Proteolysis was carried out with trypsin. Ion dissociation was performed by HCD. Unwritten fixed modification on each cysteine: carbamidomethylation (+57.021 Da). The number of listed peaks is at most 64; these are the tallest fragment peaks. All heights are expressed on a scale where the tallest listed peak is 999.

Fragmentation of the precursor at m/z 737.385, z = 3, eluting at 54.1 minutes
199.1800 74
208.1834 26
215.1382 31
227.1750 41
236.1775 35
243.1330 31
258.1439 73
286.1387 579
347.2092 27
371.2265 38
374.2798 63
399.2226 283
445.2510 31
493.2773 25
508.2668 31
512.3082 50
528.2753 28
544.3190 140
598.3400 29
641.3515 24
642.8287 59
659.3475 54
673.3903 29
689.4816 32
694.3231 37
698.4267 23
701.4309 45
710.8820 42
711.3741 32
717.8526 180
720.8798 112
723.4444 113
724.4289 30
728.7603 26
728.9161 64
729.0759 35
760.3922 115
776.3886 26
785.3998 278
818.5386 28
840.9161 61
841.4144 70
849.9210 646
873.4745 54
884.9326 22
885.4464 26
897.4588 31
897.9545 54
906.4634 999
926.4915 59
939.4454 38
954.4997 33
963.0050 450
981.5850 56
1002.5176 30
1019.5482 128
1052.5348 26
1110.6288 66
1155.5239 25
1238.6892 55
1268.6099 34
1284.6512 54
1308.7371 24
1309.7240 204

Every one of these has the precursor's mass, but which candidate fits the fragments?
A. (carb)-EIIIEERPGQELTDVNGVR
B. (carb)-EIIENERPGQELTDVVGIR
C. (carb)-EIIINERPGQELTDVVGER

The answer is (carb)-EIIIEERPGQELTDVNGVR, option A. Looking at matched b and y ions, we get 19 for A, 6 for B and 7 for C.

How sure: very strong
Peaks accounted for:
mz,ion
906.4634,y16++
849.9210,y15++
286.1387,b2
963.0050,y17++
399.2226,b3
785.3998,y14++
544.3190,y5
1019.5482,y18++
760.3922,y7
720.8798,y13++
199.1800,internal II-CO
258.1439,a2
841.4144,y15-NH3++
840.9161,y15-H2O++
642.8287,y12++
926.4915,b7
659.3475,y6
873.4745,y8
1284.6512,y12
897.9545,y16-NH3++
512.3082,b4
227.1750,internal II
371.2265,a3
954.4997,y17-NH3++
897.4588,y16-H2O++
445.2510,y4
215.1382,internal LT
243.1330,internal IE
1002.5176,y9
528.2753,internal IEER
776.3886,y14-H2O++
641.3515,b5